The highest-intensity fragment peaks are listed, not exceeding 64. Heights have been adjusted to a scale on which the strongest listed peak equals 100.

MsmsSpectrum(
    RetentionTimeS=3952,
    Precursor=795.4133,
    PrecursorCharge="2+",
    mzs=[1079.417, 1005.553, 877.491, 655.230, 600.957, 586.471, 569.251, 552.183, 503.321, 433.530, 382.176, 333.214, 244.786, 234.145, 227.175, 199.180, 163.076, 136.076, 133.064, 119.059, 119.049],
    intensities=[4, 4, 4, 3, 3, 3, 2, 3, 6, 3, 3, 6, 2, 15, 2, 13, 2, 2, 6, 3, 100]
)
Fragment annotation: 234.145 (y2) | 199.180 (a2) | 503.321 (y5) | 333.214 (y3) | 1005.553 (y9) | 877.491 (y8) | 227.175 (b2)
First choice: LIDDQQNM[Oxidation]IGLVSK, probability 90%
Intensity explained: 26% | Bonds covered: 6 of 13 | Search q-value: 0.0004

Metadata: The biological material was derived from Arabidopsis thaliana. Recorded for this sample: material: leaf; extract: anti-GFP immunoprecipitate, on-bead tryptic digest. The proteins were cleaved with trypsin. The instrument was LTQ Orbitrap.